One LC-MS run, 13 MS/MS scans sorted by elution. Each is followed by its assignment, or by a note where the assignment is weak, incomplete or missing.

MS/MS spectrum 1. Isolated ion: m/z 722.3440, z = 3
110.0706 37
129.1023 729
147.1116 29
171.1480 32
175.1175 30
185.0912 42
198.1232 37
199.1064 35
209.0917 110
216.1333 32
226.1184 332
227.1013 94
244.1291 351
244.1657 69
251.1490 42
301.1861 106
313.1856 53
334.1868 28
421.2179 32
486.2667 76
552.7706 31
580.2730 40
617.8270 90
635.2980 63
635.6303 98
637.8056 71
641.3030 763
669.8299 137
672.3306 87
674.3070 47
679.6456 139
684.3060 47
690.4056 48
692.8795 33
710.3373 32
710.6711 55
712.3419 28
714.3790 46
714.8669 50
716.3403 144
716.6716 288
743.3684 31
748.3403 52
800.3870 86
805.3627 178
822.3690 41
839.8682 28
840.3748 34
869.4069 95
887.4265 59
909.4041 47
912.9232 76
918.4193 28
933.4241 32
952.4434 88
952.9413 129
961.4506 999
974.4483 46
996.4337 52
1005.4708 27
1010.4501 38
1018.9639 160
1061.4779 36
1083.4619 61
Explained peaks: none
Likeliest peptide: not identified

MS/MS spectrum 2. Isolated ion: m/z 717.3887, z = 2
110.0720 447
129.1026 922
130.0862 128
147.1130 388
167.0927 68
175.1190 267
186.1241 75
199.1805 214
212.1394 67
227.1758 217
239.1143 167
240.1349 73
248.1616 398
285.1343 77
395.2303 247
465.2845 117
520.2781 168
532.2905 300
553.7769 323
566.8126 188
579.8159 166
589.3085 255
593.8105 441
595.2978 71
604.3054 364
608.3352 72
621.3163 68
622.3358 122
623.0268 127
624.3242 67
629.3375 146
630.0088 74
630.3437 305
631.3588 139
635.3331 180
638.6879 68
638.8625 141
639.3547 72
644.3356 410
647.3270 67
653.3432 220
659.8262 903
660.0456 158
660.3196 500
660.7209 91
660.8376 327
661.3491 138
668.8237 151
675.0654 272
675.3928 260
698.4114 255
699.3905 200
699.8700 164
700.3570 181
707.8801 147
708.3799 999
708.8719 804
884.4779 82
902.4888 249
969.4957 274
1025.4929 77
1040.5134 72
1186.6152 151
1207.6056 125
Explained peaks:
* 110.0720 = imm(H)
* 129.1026 = y1-H2O
* 130.0862 = y1-NH3
* 147.1130 = y1
* 199.1805 = a2
* 227.1758 = b2
* 239.1143 = int. TH
* 248.1616 = y2
* 285.1343 = int. HF
* 395.2303 = y3
* 465.2845 = b4
* 520.2781 = b8(2+)
* 532.2905 = y4
* 553.7769 = y8(2+)
* 593.8105 = b9(2+)
* 595.2978 = y9-H2O(2+)
* 604.3054 = y9(2+)
* 635.3331 = b10-H2O(2+)
* 644.3356 = b10(2+)
* 708.3799 = precursor-H2O(2+)
* 708.8719 = precursor-NH3(2+)
* 884.4779 = b7-H2O
* 902.4888 = b7
* 969.4957 = y7
* 1186.6152 = b9
* 1207.6056 = y9
Likeliest peptide: LLTHH(+57.02)KDHFTK - 55%; LLTHHK(+57.02)DHFTK - 15%; none of these - 30%

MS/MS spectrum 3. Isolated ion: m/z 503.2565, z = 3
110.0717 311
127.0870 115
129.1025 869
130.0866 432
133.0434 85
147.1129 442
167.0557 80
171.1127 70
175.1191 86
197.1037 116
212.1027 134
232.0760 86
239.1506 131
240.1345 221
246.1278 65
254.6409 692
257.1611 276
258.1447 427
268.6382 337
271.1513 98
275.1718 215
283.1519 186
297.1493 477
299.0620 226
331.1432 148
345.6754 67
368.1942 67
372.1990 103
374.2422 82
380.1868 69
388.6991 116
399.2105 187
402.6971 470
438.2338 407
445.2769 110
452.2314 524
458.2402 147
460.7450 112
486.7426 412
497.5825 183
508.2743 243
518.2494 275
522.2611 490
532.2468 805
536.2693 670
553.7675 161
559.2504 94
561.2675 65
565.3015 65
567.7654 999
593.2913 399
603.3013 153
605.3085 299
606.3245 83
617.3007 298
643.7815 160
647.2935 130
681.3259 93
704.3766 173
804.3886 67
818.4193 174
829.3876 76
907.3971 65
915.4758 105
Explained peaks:
* 110.0717 = imm(H)
* 129.1025 = y1-H2O
* 130.0866 = y1-NH3
* 133.0434 = imm(C(cam))
* 147.1129 = y1
* 171.1127 = int. AV
* 212.1027 = int. PN
* 232.0760 = int. C(+57.02)A
* 257.1611 = y2-H2O
* 258.1447 = y2-NH3
* 268.6382 = b4(2+)
* 271.1513 = b2
* 275.1718 = y2
* 297.1493 = b5(2+)
* 331.1432 = int. VC(+57.02)A
* 345.6754 = b6(2+)
* 368.1942 = int. GPNV
* 374.2422 = y3
* 399.2105 = b3
* 402.6971 = b7(2+)
* 445.2769 = y4
* 452.2314 = b8(2+)
* 458.2402 = y8(2+)
* 497.5825 = precursor-NH3(3+)
* 508.2743 = a4
* 532.2468 = b9(2+)
* 536.2693 = b4
* 559.2504 = b10-NH3(2+)
* 567.7654 = b10(2+)
* 593.2913 = b5
* 605.3085 = y5
* 617.3007 = b11(2+)
* 681.3259 = b12(2+)
* 704.3766 = y6
* 804.3886 = b7
* 818.4193 = y7
* 915.4758 = y8
Likeliest peptide: (+57.02)-GRQHGPNVC(+57.02)AVQK - 70%; none of these - 30%

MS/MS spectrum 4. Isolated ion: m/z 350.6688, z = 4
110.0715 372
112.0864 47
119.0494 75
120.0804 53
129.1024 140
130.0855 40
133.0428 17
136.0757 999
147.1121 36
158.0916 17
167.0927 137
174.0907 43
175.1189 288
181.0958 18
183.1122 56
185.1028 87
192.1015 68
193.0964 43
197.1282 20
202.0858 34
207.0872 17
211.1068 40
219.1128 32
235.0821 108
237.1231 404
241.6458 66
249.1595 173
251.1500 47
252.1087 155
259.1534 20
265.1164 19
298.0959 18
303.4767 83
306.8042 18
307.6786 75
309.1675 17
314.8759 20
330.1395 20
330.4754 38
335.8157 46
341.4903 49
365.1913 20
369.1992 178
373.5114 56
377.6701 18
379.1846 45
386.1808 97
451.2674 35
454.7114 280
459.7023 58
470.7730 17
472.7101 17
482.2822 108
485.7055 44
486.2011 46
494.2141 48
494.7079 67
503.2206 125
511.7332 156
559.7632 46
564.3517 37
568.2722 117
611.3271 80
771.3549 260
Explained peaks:
* 110.0715 = imm(H)
* 112.0864 = imm(R-NH3)
* 133.0428 = imm(C(cam))
* 136.0757 = imm(Y)
* 158.0916 = y1-NH3
* 175.1189 = y1
* 185.1028 = y2(2+)
* 237.1231 = a2
* 241.6458 = y3(2+)
* 252.1087 = int. NH
* 265.1164 = b2
* 298.0959 = int. HC(+57.02)
* 303.4767 = y6(3+)
* 341.4903 = y7(3+)
* 365.1913 = int. LNH
* 369.1992 = y2
* 377.6701 = y5-NH3(2+)
* 379.1846 = y8(3+)
* 386.1808 = y5(2+)
* 454.7114 = y6(2+)
* 482.2822 = y3
* 503.2206 = y7-NH3(2+)
* 511.7332 = y7(2+)
* 559.7632 = y8-NH3(2+)
* 568.2722 = y8(2+)
* 611.3271 = y4
* 771.3549 = y5
Likeliest peptide: TYLNHC(+57.02)ELH(+57.02)R - 90%
Calculated mass: 1398.6463 Da; Share of listed intensity explained: 69%

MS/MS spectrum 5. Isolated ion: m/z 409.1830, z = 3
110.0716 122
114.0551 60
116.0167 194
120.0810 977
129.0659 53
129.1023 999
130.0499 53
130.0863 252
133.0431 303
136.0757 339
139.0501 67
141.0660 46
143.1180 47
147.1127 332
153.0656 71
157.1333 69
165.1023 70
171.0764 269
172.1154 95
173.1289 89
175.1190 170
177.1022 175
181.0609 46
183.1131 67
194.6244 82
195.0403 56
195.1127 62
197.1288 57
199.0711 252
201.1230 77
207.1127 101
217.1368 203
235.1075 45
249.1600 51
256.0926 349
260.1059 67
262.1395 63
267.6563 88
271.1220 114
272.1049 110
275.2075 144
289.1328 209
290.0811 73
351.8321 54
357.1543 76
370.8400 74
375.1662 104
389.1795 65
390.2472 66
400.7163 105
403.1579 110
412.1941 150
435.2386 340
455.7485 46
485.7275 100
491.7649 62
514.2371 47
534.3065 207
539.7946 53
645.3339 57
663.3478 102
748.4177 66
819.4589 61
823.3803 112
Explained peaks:
* 114.0551 = a1
* 120.0810 = imm(F)
* 129.1023 = y1-H2O
* 130.0863 = y1-NH3
* 133.0431 = imm(C(cam))
* 147.1127 = y1
* 171.0764 = a2
* 181.0609 = b2-H2O
* 199.0711 = b2
* 256.0926 = b3
* 260.1059 = int. VC(+57.02)
* 267.6563 = y4(2+)
* 275.2075 = y2
* 289.1328 = int. C(+57.02)K
* 290.0811 = int. C(+57.02)E
* 375.1662 = a4
* 403.1579 = b4
* 412.1941 = y6(2+)
* 435.2386 = y3
* 485.7275 = y7(2+)
* 514.2371 = y8(2+)
* 534.3065 = y4
* 645.3339 = y5-H2O
* 663.3478 = y5
* 823.3803 = y6
Likeliest peptide: (+26.02)-DGGFC(+57.02)EVC(+57.02)KK - 85%; none of these - 15%
Calculated mass: 1224.5267 Da; Share of listed intensity explained: 62%

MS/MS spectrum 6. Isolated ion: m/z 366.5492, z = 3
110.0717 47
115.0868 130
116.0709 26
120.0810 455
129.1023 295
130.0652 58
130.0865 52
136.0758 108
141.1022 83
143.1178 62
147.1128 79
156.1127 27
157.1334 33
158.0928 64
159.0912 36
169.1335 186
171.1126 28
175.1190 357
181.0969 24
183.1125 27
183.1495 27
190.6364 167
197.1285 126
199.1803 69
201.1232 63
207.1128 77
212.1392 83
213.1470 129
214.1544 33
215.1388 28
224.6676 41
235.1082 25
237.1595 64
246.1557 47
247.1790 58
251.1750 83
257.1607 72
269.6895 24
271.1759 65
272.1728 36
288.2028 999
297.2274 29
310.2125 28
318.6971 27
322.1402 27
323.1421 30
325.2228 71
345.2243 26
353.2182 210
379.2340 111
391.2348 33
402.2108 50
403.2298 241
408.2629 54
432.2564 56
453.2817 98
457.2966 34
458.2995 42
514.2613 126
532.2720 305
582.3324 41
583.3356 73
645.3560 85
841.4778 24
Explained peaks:
* 120.0810 = b2-H2O(2+)
* 158.0928 = y1-NH3
* 169.1335 = int. PV-CO
* 175.1190 = y1
* 197.1285 = int. PV
* 257.1607 = b2
* 271.1759 = y2-NH3
* 288.2028 = y2
* 310.2125 = int. PVL
* 325.2228 = int. KPV
* 403.2298 = y3
* 453.2817 = b4
* 514.2613 = y4-H2O
* 532.2720 = y4
* 645.3560 = y5
* 841.4778 = y7
Likeliest peptide: (+57.02)-AKPVLEDLR - 60%; AK(+57.02)PVLEDLR - 15%; none of these - 25%

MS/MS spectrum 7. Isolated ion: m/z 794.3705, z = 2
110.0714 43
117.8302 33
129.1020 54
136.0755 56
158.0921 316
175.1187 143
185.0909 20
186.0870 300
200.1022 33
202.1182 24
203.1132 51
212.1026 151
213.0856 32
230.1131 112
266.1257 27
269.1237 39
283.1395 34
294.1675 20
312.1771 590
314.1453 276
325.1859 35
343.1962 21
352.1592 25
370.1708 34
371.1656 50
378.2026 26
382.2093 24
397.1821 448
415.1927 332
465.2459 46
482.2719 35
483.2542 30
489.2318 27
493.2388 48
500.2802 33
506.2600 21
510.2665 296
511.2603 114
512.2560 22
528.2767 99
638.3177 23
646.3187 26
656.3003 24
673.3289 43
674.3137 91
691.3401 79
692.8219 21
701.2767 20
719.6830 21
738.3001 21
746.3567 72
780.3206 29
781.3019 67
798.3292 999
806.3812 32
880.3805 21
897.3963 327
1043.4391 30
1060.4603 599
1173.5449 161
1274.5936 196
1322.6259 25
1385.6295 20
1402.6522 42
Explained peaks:
* 110.0714 = imm(H)
* 136.0755 = imm(Y)
* 158.0921 = a2
* 175.1187 = y1
* 186.0870 = b2
* 200.1022 = int. AQ
* 202.1182 = int. QT-CO
* 212.1026 = int. PN
* 230.1131 = int. QT
* 294.1675 = y2-H2O
* 312.1771 = y2
* 314.1453 = b3
* 325.1859 = int. QTL-H2O
* 343.1962 = int. QTL
* 378.2026 = int. TLY
* 397.1821 = b4-H2O
* 415.1927 = b4
* 500.2802 = a5
* 506.2600 = int. QTLY
* 510.2665 = b5-H2O
* 528.2767 = b5
* 673.3289 = b6-H2O
* 674.3137 = b6-NH3
* 691.3401 = b6
* 692.8219 = y11-H2O(2+)
* 701.2767 = y5
* 780.3206 = y6-H2O
* 781.3019 = y6-NH3
* 798.3292 = y6
* 897.3963 = y7
* 1043.4391 = y8-NH3
* 1060.4603 = y8
* 1173.5449 = y9
* 1274.5936 = y10
* 1385.6295 = y11-NH3
* 1402.6522 = y11
Likeliest peptide: (+57.02)-GAQTLYVPNC(+57.02)DHR - 70%; none of these - 30%

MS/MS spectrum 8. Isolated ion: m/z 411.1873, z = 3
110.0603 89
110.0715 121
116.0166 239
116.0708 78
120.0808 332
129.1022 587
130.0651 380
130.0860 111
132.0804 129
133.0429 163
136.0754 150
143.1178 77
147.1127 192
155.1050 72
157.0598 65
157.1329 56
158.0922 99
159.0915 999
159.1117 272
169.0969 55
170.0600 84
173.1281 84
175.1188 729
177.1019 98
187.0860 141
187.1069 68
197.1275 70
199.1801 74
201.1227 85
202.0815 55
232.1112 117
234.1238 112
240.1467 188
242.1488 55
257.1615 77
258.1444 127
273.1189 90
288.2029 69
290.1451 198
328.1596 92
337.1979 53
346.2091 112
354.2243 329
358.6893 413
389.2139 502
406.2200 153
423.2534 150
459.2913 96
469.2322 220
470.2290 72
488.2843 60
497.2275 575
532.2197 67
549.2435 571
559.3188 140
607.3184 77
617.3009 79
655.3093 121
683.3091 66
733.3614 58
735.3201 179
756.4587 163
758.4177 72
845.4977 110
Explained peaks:
* 133.0429 = imm(C(cam))
* 158.0922 = y1-NH3
* 159.0915 = imm(W)
* 175.1188 = y1
* 240.1467 = b2
* 273.1189 = y2-NH3
* 290.1451 = y2
* 337.1979 = b3
* 389.2139 = y3
* 469.2322 = a4
* 497.2275 = b4
* 532.2197 = y4-NH3
* 549.2435 = y4
* 655.3093 = a5
* 683.3091 = b5
* 735.3201 = y5
Likeliest peptide: (+26.02)-RGPC(+57.02)WC(+57.02)VDR - 85%; none of these - 15%
Calculated mass: 1230.5386 Da; Share of listed intensity explained: 43%

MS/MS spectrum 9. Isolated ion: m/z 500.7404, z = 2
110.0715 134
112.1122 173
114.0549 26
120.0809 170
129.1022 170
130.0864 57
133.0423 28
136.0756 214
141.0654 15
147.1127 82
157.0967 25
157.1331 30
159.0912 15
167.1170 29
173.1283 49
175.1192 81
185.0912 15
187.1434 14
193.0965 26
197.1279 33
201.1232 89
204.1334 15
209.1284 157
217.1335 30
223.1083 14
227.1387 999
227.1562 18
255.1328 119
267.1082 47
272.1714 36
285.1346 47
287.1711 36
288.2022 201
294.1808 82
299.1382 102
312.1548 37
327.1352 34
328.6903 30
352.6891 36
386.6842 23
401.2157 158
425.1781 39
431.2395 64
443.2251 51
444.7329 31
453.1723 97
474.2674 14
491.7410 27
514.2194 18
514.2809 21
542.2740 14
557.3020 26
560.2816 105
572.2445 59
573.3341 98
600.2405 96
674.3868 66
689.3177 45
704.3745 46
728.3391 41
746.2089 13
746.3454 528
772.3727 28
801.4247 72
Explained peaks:
* 110.0715 = imm(H)
* 114.0549 = a1
* 120.0809 = imm(F)
* 129.1022 = y1-H2O
* 130.0864 = y1-NH3
* 147.1127 = y1
* 227.1387 = a2
* 255.1328 = b2
* 267.1082 = int. EH
* 285.1346 = int. HF
* 294.1808 = y2
* 312.1548 = b3
* 431.2395 = y3
* 453.1723 = int. GEEH
* 542.2740 = y4-H2O
* 560.2816 = y4
* 689.3177 = y5
* 728.3391 = y6-H2O
* 746.3454 = y6
Likeliest peptide: (+26.02)-DLGEEHFK - 45%; none of these - 55%

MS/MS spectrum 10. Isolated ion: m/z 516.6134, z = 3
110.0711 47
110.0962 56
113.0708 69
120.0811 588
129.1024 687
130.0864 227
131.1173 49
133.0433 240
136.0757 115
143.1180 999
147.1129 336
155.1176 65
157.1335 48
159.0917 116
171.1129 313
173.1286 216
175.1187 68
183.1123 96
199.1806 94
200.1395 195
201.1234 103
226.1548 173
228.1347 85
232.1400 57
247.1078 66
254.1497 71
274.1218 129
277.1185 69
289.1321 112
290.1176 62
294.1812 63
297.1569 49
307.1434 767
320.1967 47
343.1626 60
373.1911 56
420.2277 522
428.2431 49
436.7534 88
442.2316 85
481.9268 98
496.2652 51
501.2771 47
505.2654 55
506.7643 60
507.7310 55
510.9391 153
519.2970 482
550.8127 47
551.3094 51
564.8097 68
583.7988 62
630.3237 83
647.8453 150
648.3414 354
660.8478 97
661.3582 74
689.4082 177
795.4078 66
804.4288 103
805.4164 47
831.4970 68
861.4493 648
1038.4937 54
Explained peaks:
* 113.0708 = a1
* 120.0811 = imm(F)
* 129.1024 = y1-H2O
* 130.0864 = y1-NH3
* 133.0433 = imm(C(cam))
* 147.1129 = y1
* 183.1123 = b3-NH3(2+)
* 226.1548 = a2
* 254.1497 = b2
* 274.1218 = int. LC(+57.02)
* 277.1185 = int. FE
* 289.1321 = y2-H2O
* 290.1176 = y2-NH3
* 307.1434 = y2
* 320.1967 = b5(2+)
* 373.1911 = int. VLC(+57.02)
* 420.2277 = y3
* 506.7643 = b8-NH3(2+)
* 510.9391 = precursor-NH3(3+)
* 519.2970 = y4
* 564.8097 = b9(2+)
* 583.7988 = y9(2+)
* 630.3237 = y5-H2O
* 647.8453 = y10(2+)
* 648.3414 = y5
* 795.4078 = y6
* 1038.4937 = y8
Likeliest peptide: (+26.02)-NLKKENFEVLC(+57.02)K - 80%; none of these - 20%

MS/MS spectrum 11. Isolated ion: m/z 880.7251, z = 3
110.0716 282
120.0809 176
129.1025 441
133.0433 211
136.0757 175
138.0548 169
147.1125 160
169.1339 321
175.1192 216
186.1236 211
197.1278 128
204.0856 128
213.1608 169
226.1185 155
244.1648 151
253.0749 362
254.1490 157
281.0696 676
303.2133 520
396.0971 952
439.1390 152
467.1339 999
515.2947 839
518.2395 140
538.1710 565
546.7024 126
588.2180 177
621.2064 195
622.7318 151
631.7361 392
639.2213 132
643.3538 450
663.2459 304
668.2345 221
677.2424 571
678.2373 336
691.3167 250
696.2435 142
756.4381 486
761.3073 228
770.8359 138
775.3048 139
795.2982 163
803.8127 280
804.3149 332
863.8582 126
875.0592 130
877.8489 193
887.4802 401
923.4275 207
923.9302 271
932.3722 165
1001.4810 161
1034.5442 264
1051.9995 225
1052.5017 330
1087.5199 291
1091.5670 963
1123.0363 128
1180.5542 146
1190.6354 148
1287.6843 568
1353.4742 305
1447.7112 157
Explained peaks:
* 110.0716 = imm(H)
* 120.0809 = imm(F)
* 129.1025 = y1-H2O
* 133.0433 = imm(C(cam))
* 147.1125 = y1
* 169.1339 = int. PV-CO
* 197.1278 = int. PV
* 226.1185 = int. QP
* 253.0749 = a2
* 254.1490 = int. PVG
* 281.0696 = b2
* 303.2133 = y2
* 396.0971 = b3
* 439.1390 = a4
* 467.1339 = b4
* 515.2947 = y4
* 538.1710 = b5
* 546.7024 = b10(2+)
* 588.2180 = b11-H2O(2+)
* 621.2064 = b6-H2O
* 639.2213 = b6
* 643.3538 = y5
* 668.2345 = b12-H2O(2+)
* 677.2424 = b12(2+)
* 678.2373 = b7-H2O
* 696.2435 = b7
* 756.4381 = y6
* 775.3048 = b14(2+)
* 803.8127 = b15(2+)
* 804.3149 = b15(2+) isotope
* 887.4802 = y7
* 923.4275 = y15(2+)
* 923.9302 = y15(2+) isotope
* 932.3722 = b9
* 1001.4810 = y17(2+)
* 1034.5442 = y8
* 1051.9995 = y18(2+)
* 1052.5017 = y18(2+) isotope
* 1087.5199 = y19(2+)
* 1091.5670 = y9
* 1123.0363 = y20(2+)
* 1180.5542 = y21(2+)
* 1190.6354 = y10
* 1287.6843 = y11
* 1353.4742 = b12
* 1447.7112 = y12
Likeliest peptide: C(+39.99)HDAATGVHC(+57.02)TC(+57.02)PVGFMLQPDRK - 75%; none of these - 25%

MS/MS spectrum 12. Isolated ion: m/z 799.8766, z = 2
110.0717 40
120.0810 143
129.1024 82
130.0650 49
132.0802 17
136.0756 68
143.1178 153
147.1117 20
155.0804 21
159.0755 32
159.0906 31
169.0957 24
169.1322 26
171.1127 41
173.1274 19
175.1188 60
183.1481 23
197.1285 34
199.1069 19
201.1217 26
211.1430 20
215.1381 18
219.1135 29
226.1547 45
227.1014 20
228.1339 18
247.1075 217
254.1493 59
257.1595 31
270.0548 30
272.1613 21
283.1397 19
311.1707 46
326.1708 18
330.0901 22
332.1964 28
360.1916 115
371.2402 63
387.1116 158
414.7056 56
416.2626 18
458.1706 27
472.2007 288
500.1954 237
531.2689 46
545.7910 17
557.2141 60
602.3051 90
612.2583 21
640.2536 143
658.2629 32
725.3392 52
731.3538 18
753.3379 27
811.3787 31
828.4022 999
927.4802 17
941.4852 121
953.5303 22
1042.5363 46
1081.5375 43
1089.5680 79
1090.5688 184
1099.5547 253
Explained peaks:
* 143.1178 = int. GI-CO
* 159.0755 = int. GT
* 159.0906 = imm(W)
* 169.1322 = int. PV-CO
* 171.1127 = int. GI
* 175.1188 = y1
* 183.1481 = int. IP-CO
* 197.1285 = int. PV
* 199.1069 = int. PE-CO
* 211.1430 = int. IP
* 215.1381 = int. TI
* 227.1014 = int. PE
* 228.1339 = int. GIG
* 254.1493 = int. IGT-H2O
* 257.1595 = y2-NH3
* 272.1613 = int. IGT
* 330.0901 = b2
* 371.2402 = y3
* 387.1116 = b3
* 414.7056 = y7(2+)
* 458.1706 = int. PEAC(+57.02)
* 472.2007 = a4
* 500.1954 = b4
* 531.2689 = y4
* 557.2141 = b5
* 602.3051 = y5
* 640.2536 = b6-H2O
* 658.2629 = b6
* 731.3538 = y6
* 753.3379 = b7-H2O
* 811.3787 = y7-NH3
* 828.4022 = y7
* 941.4852 = y8
* 1042.5363 = y9
* 1081.5375 = y10-H2O
* 1099.5547 = y10
Likeliest peptide: C(+39.99)WGIGTIPEAC(+57.02)PVR - 75%; none of these - 25%

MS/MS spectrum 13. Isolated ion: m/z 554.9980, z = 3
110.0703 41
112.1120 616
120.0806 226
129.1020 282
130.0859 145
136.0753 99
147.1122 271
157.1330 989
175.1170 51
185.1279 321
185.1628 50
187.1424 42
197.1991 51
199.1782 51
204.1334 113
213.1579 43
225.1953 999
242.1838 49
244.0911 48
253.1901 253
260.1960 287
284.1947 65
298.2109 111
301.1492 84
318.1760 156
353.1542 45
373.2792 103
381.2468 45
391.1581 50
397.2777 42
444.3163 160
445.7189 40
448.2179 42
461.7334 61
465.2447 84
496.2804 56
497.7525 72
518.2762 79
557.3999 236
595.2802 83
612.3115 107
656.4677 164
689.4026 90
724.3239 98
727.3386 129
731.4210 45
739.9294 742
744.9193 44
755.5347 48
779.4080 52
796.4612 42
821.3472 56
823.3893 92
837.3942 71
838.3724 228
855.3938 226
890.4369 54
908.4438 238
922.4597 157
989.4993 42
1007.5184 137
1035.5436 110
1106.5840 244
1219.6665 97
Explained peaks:
* 110.0703 = imm(H)
* 129.1020 = y1-H2O
* 130.0859 = y1-NH3
* 147.1122 = y1
* 157.1330 = a2
* 185.1279 = b2
* 185.1628 = int. VL-CO
* 187.1424 = y3(2+)
* 213.1579 = int. VL
* 242.1838 = y2-H2O
* 260.1960 = y2
* 284.1947 = int. VLA
* 298.2109 = int. LAL
* 353.1542 = int. TGH(+57.02)
* 373.2792 = y3
* 397.2777 = int. VLAL
* 444.3163 = y4
* 445.7189 = b8-H2O(2+)
* 557.3999 = y5
* 656.4677 = y6
* 689.4026 = y12(2+)
* 731.4210 = y13-NH3(2+)
* 739.9294 = y13(2+)
* 755.5347 = y7
* 779.4080 = b7
* 890.4369 = b8-H2O
* 908.4438 = b8
* 989.4993 = b9-H2O
* 1007.5184 = b9
* 1106.5840 = b10
* 1219.6665 = b11
Likeliest peptide: ALTGH(+57.02)LEEVVLALLK - 60%; ALTGHLE(+57.02)EVVLALLK - 10%; none of these - 30%

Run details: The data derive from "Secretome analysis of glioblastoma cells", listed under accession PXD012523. Derived from Homo sapiens. The study asks which proteins glioblastoma cells secrete under hypoxia in a PERK-dependent way. Conditioned serum-free media from LN308 cells were collected after 72 h under hypoxia or normoxia, with or without the PERK inhibitor GSK2606414, and analysed by label-free shotgun proteomics. Conditions of this sample: strain: LN308 glioblastoma cell line; material: conditioned medium (secretome); medium: serum-free DMEM; extract: ethanol-precipitated proteins, tryptic digest. For digestion, trypsin was used. These are HCD spectra acquired on Q Exactive.